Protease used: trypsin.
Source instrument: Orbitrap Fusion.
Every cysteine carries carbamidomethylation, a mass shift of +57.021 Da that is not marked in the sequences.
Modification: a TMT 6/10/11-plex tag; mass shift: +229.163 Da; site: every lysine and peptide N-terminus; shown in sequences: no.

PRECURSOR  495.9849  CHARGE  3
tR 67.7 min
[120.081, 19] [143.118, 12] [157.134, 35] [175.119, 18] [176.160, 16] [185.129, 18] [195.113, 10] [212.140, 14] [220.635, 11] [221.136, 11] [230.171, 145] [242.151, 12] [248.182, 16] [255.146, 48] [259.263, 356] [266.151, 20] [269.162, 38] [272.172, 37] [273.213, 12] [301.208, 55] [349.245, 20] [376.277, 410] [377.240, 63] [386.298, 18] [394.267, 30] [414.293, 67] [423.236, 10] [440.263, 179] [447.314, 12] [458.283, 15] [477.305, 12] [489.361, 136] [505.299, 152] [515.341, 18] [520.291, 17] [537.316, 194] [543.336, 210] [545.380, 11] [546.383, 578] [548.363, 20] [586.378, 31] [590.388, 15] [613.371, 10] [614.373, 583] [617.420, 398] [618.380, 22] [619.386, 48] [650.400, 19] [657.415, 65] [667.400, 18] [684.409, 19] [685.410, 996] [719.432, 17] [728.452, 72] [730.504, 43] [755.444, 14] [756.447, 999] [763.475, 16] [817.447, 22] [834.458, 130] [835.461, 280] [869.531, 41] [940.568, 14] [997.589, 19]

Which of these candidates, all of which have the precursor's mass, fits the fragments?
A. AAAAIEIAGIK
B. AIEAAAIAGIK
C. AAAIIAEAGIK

B
Matched b and y fragment ions: 10 for A, 14 for B and 8 for C.

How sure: high
Explained peaks: int AI-CO = 157.134 | int AI = 185.129 | cleaved tag = 230.171 | int IAG = 242.151 | a1 = 273.213 | b1 = 301.208 | y1 = 376.277 | a2 = 386.298 | b2 = 414.293 | y2 = 489.361 | a3 = 515.341 | b3 = 543.336 | y3 = 546.383 | a4 = 586.378 | b4 = 614.373 | y4 = 617.420 | a5 = 657.415 | b5-H2O = 667.400 | b5 = 685.410 | a6 = 728.452 | y5 = 730.504 | b6 = 756.447 | b7 = 869.531 | b8 = 940.568 | b9 = 997.589
Probable co-eluting peptide: FQLTDIPPAPR (3+), giving y1 = 175.119 | y2 = 272.172 | y4 = 440.263 | b2 = 505.299 | y5 = 537.316 | b3 = 618.380 | y6 = 650.400 | b4 = 719.432 | b5 = 834.458